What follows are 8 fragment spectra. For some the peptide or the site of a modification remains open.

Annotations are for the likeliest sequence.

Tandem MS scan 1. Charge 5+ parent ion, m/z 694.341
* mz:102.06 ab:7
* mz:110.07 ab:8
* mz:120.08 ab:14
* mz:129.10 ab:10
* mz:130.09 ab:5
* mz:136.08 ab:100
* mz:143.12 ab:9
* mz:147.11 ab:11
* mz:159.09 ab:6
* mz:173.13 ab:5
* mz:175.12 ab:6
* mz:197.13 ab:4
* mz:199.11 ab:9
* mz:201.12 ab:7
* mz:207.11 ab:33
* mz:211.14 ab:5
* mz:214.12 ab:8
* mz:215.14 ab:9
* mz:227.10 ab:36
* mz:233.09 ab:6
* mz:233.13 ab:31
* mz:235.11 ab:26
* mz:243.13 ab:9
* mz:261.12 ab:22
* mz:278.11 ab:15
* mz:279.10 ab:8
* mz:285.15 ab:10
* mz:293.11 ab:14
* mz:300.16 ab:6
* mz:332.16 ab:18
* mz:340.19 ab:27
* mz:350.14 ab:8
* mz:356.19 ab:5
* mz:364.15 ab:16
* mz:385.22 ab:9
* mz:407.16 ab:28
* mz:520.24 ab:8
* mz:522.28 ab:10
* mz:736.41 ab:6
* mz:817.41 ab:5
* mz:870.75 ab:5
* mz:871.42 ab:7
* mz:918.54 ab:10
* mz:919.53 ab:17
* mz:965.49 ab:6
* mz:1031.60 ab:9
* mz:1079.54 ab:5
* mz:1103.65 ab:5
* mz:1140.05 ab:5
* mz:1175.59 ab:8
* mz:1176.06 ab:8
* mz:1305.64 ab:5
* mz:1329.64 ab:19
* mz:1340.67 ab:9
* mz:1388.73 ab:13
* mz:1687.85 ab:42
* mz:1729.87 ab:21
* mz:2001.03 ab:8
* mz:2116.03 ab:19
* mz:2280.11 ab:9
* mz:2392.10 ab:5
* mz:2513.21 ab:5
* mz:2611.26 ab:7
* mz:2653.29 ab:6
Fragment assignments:
102.06	immonium E
110.07	immonium H
129.10	y1-H2O
130.09	y1-NH3
136.08	immonium Y
143.12	immonium K(ac)
147.11	y1
207.11	a2
235.11	b2
300.16	internal DAL
332.16	internal PYA
340.19	internal ELP
350.14	internal AYD
364.15	b3
385.22	y3
522.28	y4
736.41	y6
1079.54	y18++
1729.87	y14
Proposed sequence: AYELPELPYAYDALEPHIDK(ac)ETMTIHHTK
Estimated confidence: uncertain
Runners-up: (ac)-AYELPELPYAYDALEPHIDKETMTIHHTK [uncertain]

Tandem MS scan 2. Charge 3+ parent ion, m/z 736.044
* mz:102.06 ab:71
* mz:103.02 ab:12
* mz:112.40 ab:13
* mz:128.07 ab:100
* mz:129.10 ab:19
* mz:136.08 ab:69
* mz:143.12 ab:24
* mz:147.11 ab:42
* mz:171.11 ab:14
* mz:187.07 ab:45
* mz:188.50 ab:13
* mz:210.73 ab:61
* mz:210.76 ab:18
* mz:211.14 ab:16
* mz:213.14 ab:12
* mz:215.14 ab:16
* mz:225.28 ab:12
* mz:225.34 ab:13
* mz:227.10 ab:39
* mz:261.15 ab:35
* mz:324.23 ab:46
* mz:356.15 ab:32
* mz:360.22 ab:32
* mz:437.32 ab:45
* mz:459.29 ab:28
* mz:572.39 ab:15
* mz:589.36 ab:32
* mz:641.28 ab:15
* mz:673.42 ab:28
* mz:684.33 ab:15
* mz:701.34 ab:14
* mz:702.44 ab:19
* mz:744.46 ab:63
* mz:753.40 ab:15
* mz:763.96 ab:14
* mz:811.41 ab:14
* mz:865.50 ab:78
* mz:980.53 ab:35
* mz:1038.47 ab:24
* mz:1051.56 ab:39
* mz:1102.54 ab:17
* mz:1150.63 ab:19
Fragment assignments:
102.06	immonium E
129.10	y1-H2O
136.08	immonium Y
143.12	a2
147.11	y1
171.11	b2
356.15	internal PEE
589.36	y5
641.28	internal PEEVAD
684.33	b7-NH3
701.34	b7
702.44	y6
753.40	y13++
865.50	y7
980.53	y8
1038.47	b10-H2O
1051.56	y9
1150.63	y10
Proposed sequence: VATDNLSPEEVADYIVETLK
Estimated confidence: probable
Runners-up: none

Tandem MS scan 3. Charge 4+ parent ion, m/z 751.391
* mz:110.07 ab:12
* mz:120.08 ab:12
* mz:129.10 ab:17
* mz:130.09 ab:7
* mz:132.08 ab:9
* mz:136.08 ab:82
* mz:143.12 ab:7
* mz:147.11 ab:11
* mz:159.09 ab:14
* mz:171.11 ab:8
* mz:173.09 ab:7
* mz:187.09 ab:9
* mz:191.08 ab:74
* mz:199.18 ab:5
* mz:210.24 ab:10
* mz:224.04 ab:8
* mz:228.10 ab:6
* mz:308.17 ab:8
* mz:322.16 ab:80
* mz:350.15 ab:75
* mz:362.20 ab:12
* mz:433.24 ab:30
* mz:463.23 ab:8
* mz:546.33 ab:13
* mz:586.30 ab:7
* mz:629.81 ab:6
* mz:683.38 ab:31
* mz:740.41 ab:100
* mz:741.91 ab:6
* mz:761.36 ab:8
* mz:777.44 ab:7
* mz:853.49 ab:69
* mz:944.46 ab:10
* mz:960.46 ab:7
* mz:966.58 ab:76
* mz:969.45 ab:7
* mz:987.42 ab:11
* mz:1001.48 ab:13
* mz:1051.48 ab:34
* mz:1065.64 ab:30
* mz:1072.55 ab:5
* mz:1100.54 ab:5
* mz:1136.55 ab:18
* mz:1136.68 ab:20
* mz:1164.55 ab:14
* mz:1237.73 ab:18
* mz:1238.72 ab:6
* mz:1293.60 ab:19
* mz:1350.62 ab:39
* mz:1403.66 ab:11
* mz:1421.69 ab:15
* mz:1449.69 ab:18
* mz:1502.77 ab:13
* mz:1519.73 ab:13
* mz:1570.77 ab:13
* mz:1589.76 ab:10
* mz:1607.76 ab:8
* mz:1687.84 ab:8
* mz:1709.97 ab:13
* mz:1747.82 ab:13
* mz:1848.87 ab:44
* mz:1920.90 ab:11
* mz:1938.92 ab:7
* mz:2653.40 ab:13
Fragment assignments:
110.07	immonium H
129.10	y1-H2O
130.09	y1-NH3
136.08	immonium Y
143.12	internal VA-CO
147.11	y1
159.09	immonium W
171.11	internal VA
173.09	y4-NH3++
308.17	internal IGH
322.16	a2
350.15	b2
362.20	y4
433.24	y5
463.23	b3
546.33	y6
683.38	y7
740.41	y8
741.91	y16++
777.44	y17++
853.49	y9
960.46	b18-H2O++
966.58	y10
1051.48	b8
1065.64	y11
1136.68	y12
1164.55	b9
1237.73	y13
1293.60	b10
1350.62	b11
1421.69	a12
1449.69	b12
1589.76	b14-H2O
1607.76	b14
1709.97	y19
1747.82	b16-H2O
1848.87	b17-H2O
1920.90	b18-NH3
2653.40	y27
Proposed sequence: YWLAEHHNIEGVASSATAVLIGHIAGGTK
Estimated confidence: secure
Runners-up: none

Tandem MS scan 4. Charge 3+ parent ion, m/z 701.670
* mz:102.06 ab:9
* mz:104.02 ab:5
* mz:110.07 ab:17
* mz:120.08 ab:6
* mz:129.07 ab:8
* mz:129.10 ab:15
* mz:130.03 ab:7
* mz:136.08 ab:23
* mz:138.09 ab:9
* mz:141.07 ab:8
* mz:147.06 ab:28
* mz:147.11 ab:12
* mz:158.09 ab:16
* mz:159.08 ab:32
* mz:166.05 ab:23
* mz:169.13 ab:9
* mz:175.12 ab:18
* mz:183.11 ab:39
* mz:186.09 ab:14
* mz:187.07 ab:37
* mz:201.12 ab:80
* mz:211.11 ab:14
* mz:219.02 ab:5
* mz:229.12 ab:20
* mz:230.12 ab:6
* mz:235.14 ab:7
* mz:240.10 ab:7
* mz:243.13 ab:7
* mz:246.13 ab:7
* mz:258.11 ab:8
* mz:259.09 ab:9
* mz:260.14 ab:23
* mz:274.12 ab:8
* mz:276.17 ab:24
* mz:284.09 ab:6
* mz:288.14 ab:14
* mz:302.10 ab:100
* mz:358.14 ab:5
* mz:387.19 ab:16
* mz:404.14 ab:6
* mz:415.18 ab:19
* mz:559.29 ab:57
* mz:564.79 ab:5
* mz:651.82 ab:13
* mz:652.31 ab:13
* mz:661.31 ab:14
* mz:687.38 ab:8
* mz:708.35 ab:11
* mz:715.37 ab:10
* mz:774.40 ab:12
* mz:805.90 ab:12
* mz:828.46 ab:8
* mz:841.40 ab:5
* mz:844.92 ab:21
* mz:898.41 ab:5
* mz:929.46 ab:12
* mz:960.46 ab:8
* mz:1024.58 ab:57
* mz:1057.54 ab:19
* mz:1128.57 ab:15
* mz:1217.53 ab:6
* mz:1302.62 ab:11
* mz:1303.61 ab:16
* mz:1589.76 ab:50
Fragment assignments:
102.06	immonium E
129.07	internal AG
158.09	y1-NH3
159.08	a2
175.12	y1
186.09	internal AN
187.07	b2
201.12	internal DI-CO
229.12	internal DI
246.13	internal VC[+71.0371]-CO
260.14	internal C[+71.0371]I-CO
274.12	internal VC[+71.0371]
276.17	y2
284.09	b3-H2O
288.14	internal C[+71.0371]I
302.10	b3
387.19	a4
415.18	b4
559.29	y5
564.79	y11++
651.82	y12++
687.38	y6
844.92	y15++
1057.54	y10
1128.57	y11
1302.62	y12
1303.61	y12 M+1
1589.76	y14
Proposed sequence: DADIVC[+71.0371]IC[+71.0371]AGANQKPGETR
Estimated confidence: probable
Runners-up: none

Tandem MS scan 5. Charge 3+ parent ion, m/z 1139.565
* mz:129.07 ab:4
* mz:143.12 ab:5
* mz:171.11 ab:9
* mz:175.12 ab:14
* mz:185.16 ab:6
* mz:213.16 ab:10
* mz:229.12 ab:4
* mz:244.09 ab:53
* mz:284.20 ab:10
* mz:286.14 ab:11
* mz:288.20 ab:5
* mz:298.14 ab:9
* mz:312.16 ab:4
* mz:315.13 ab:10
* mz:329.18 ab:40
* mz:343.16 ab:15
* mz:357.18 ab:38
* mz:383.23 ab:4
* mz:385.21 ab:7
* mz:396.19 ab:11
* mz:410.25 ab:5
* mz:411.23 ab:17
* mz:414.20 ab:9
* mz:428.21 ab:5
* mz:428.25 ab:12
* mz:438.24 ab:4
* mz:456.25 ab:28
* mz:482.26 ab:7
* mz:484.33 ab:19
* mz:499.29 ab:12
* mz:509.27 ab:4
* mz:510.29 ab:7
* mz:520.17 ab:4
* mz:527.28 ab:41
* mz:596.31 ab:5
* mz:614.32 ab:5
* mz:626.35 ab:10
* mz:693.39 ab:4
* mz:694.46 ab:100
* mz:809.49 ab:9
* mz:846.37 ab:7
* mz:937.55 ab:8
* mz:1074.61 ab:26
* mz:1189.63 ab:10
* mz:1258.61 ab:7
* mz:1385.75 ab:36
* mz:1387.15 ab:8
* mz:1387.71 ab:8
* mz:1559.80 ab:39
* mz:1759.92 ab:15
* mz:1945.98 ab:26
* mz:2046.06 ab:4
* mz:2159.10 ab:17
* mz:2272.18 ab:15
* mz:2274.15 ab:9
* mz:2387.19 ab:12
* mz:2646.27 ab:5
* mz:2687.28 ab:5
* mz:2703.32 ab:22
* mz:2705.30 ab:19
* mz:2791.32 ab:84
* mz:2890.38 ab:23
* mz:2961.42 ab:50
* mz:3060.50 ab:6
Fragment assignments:
129.07	b2
143.12	internal VA-CO
171.11	internal VA
175.12	y1
185.16	internal LV-CO
213.16	internal LV
229.12	internal DL
244.09	b3
284.20	internal LVA
286.14	internal GDL
288.20	y2
312.16	internal PVD
329.18	a4
343.16	internal DIN
357.18	b4
385.21	internal GDLV
428.25	a5
438.24	b5-H2O
456.25	b5
484.33	y4
499.29	a6
509.27	b6-H2O
527.28	b6
626.35	b7
693.39	y12++
694.46	y6
809.49	y7
937.55	y8
1074.61	y9
1189.63	y10
1258.61	b13
1385.75	y12
1387.15	y25-H2O++
1559.80	y13
1759.92	y15
1945.98	y17
2159.10	y19
2272.18	y20
2387.19	y21
2687.28	y24-NH3
2791.32	y25
2890.38	y26
2961.42	y27
3060.50	y28
Proposed sequence: AGDLVAVSGMEDINVGETVC[+71.0371]PVDHQDPLPVLR
Estimated confidence: probable
Runners-up: none

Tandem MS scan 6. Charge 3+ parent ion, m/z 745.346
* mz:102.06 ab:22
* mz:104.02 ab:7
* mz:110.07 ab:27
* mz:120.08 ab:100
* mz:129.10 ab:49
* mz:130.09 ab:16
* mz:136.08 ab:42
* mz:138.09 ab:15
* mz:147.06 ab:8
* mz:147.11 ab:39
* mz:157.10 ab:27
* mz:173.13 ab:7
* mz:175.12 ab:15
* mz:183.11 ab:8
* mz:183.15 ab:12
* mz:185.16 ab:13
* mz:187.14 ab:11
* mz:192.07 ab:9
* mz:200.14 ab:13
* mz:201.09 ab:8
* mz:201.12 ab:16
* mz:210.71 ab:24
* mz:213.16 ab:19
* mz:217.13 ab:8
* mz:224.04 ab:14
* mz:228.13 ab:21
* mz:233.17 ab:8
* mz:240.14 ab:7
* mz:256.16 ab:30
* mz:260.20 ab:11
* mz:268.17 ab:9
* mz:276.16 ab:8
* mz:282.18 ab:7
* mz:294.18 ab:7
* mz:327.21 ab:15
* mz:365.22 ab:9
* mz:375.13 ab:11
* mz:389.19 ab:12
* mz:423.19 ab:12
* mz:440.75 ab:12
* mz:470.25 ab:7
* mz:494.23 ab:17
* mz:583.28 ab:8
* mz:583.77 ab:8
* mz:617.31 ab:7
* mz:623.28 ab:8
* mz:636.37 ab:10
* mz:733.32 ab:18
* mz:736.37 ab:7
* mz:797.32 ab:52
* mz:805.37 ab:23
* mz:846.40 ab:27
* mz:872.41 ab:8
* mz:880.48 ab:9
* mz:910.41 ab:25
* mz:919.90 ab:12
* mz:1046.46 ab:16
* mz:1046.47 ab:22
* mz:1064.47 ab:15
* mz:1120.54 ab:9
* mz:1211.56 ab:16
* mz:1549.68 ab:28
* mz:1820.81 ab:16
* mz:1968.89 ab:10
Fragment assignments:
102.06	immonium E
110.07	immonium H
120.08	immonium F
129.10	y1-H2O
130.09	y1-NH3
136.08	immonium Y
147.11	y1
276.16	y2
423.19	y3
494.23	y4
623.28	y5
733.32	y6-CH4SO
797.32	y6
805.37	b6
910.41	y7
1046.47	b9-H2O
1064.47	b9
1211.56	b10
Proposed sequence: YYHNNLTGTFILC[+71.0371]EAM[+15.9949]EK
Estimated confidence: probable
Runners-up: none

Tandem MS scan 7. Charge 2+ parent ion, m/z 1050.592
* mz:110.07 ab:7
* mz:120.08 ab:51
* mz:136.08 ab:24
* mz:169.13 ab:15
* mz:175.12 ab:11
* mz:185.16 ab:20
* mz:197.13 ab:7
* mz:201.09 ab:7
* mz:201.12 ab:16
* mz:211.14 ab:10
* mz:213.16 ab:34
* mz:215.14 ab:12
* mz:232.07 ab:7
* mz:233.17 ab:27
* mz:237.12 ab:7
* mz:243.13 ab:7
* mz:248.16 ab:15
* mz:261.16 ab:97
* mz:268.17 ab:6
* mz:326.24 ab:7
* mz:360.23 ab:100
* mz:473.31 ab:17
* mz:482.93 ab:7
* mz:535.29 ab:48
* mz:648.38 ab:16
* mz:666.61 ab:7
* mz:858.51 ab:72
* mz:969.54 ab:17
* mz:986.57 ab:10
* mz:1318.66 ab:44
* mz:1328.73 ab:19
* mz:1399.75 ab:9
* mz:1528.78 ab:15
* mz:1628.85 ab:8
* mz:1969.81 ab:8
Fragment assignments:
120.08	immonium F
185.16	internal LV-CO
197.13	internal IT-H2O
201.09	internal EA
211.14	internal PI
213.16	internal LV
215.14	internal IT
233.17	a2
248.16	y2
261.16	b2
326.24	internal LVL
360.23	b3
473.31	b4
535.29	y4
648.38	y5
858.51	y7
969.54	y8-NH3
986.57	y8
1328.73	y11
1399.75	y12
Proposed sequence: FLVLVEANDIQPIIC[+71.0371]ITK
Estimated confidence: probable
Runners-up: none

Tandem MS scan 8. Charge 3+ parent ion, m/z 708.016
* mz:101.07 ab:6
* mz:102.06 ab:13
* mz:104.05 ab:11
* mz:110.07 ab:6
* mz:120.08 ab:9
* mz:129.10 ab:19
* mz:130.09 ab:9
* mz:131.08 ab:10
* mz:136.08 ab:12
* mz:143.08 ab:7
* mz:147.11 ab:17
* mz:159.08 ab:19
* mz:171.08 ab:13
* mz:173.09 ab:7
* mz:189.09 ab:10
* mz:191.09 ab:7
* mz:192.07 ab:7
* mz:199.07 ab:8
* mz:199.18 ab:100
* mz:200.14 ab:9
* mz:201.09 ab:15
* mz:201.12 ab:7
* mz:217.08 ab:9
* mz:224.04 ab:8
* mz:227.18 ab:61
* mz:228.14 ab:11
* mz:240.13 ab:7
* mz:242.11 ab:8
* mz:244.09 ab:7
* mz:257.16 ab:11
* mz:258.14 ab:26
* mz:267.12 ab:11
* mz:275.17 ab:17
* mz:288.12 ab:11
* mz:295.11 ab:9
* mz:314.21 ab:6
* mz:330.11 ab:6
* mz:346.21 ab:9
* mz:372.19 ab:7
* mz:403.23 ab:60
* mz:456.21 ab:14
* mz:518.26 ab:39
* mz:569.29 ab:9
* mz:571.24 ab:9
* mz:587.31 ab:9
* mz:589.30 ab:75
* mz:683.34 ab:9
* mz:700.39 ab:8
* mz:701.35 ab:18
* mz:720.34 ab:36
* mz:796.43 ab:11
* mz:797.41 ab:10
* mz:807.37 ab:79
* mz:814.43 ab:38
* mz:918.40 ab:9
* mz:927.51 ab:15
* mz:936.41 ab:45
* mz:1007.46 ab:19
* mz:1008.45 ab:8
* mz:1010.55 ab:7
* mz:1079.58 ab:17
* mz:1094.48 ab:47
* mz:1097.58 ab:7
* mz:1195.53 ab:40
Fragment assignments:
101.07	immonium Q
102.06	immonium E
104.05	immonium M
129.10	y1-H2O
130.09	y1-NH3
131.08	internal SA-CO
147.11	y1
159.08	internal SA
171.08	internal TS-H2O
173.09	internal AE-CO
189.09	internal TS
199.07	internal SE-H2O
199.18	a2
200.14	internal LN-CO
201.09	internal AE
201.12	internal LS
217.08	internal SE
227.18	b2
228.14	internal LN
244.09	internal ADG
257.16	y2-H2O
258.14	y2-NH3
275.17	y2
288.12	internal SAE
314.21	b3
346.21	y3
372.19	internal SGLN
403.23	y4
518.26	y5
569.29	b6-H2O
587.31	b6
589.30	y6
700.39	b7
720.34	y7
796.43	b8-H2O
797.41	b8-NH3
807.37	y8
814.43	b8
918.40	y9-H2O
927.51	b9
936.41	y9
1007.46	y10
1010.55	b10-H2O
1094.48	y11
1097.58	b11-H2O
1195.53	y12
Proposed sequence: ILSESGLNITSAESMADGAQK
Estimated confidence: secure
Runners-up: none

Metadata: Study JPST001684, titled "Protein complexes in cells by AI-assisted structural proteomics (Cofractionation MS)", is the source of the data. The origin of the sample is Bacillus subtilis subsp. subtilis str. 168. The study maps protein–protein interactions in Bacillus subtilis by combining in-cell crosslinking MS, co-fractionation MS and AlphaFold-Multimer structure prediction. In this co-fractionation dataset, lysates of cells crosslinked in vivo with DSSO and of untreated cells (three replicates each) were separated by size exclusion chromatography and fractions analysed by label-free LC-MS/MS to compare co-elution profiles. The peptides come from proteins digested with trypsin. Instrument of acquisition: Q Exactive.